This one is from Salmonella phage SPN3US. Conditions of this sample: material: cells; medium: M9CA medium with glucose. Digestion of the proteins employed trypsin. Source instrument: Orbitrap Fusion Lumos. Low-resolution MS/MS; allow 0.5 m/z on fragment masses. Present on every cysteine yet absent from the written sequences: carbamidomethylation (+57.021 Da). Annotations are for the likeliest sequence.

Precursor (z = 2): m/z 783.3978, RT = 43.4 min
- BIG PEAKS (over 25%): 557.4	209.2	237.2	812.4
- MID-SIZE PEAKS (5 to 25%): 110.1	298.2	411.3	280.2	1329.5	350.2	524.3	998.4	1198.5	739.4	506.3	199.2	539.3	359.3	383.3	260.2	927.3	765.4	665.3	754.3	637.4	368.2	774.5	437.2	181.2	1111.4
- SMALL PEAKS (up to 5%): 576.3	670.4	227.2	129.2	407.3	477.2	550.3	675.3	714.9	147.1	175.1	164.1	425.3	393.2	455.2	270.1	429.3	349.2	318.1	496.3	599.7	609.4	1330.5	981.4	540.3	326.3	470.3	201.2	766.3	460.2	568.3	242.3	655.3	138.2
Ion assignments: 175.1 [y1], 349.2 [y3], 477.2 [y4], 576.3 [y5], 675.3 [y6], 812.4 [y7], 927.3 [y8], 998.4 [y9], 1111.4 [y10], 1198.5 [y11], 599.7 [y11²⁺], 1329.5 [y12], 665.3 [y12²⁺], 714.9 [y13²⁺], 237.2 [b2], 368.2 [b3], 455.2 [b4], 568.3 [b5], 754.3 [b7], 460.2 [y4-NH3], 981.4 [y9-NH3], 350.2 [b3-H2O], 550.3 [b5-H2O], 209.2 [a2], 774.5 [precursor-H2O²⁺], 1330.5 [y12 13C]
Top hit: HVMSIADHVVQSSR
Match probability: 99%
Modified residues: none
Chemical formula: C65H108N22O21S
Calculated mass: 1564.7780 Da
Mass error: +1.9 ppm
Bond coverage: 12 of 13
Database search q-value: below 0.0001